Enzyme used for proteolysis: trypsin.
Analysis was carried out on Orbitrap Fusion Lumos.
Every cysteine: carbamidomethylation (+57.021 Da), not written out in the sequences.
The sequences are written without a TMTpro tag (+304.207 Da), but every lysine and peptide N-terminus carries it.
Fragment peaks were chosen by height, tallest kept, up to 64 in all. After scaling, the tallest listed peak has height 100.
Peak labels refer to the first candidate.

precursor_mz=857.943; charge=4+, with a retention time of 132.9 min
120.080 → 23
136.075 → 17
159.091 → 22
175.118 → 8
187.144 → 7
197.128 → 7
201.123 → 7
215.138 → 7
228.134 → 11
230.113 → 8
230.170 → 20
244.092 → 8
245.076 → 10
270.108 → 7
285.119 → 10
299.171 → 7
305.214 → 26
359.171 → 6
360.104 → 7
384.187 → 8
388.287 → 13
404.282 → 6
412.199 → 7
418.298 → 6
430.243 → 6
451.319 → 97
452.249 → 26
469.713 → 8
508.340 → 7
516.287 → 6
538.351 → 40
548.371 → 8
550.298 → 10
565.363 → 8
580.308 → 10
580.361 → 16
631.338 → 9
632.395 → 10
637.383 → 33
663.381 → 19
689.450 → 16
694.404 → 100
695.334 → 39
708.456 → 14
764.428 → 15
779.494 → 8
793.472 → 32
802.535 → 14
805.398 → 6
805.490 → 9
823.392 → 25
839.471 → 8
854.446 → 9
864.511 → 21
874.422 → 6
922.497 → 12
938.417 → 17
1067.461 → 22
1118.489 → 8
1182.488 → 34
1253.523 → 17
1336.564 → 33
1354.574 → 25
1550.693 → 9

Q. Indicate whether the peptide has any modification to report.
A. Yes, this peptide has oxidation on M1.

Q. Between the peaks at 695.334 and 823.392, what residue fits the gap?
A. Spacing 128.058 -> glutamine (Q), residue mass 128.059.

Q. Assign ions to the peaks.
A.
451.319	y1 +K
580.361	y2 +E
637.383	y3 +G
694.404	y4 +G
793.472	y5 +V
864.511	y6 +A
452.249	b1 +M(ox)
580.308	b2 +Q
695.334	b3 +D
823.392	b4 +Q
938.417	b5 +D
1067.461	b6 +E
1182.488	b7 +D
1253.523	b8 +A
1354.574	b9 +T
631.338	b3-CH4SO
874.422	b5-CH4SO
1118.489	b7-CH4SO
1336.564	b9-H2O
1550.693	b11-H2O
187.144	int TL-CO
197.128	int TL-H2O
215.138	int TL
228.134	int NL
230.113	int TQ
244.092	int QD
245.076	int DE
299.171	int NLA
359.171	int TAW
360.104	int DED
159.091	immonium W
305.214	tag ion

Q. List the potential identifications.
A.
1. M(ox)QDQDEDATLTQLATAWVNLAVGGEK [99%]